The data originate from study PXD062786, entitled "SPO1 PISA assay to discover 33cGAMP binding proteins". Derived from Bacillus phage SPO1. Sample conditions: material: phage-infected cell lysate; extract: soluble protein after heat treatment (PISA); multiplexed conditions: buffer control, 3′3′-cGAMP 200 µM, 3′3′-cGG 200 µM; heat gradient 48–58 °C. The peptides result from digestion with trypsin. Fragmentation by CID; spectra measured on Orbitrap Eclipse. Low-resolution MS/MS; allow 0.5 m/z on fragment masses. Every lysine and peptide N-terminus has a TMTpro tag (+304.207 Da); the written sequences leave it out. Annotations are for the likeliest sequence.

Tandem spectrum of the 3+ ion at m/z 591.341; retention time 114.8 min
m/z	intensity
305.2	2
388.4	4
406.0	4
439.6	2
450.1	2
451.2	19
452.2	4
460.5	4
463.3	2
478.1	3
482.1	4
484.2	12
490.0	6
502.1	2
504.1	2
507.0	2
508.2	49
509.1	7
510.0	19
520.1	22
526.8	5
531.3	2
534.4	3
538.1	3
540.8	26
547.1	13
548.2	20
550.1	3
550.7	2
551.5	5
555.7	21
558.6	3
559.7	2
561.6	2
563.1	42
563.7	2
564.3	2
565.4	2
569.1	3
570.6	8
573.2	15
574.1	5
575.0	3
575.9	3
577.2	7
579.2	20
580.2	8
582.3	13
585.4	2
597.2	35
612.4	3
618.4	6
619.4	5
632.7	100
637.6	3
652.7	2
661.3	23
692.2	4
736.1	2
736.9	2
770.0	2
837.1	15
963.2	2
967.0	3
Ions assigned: {"451.2": "y1", "508.2": "y2", "579.2": "y3", "692.2": "y4", "484.2": "b6^2+", "540.8": "b7^2+", "597.2": "b8^2+", "632.7": "b9^2+", "406.0": "a1", "452.2": "y1 13C", "509.1": "y2 13C", "580.2": "y3 13C"}
Hits: {"ESVEAM[Oxidation]IIAGK": "confident"}
Modified residues: oxidation on M6
Monoisotopic mass: 1771.0047 Da
Bond coverage: 5 of 10
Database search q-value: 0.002
Measured neutral mass: 1771.001 Da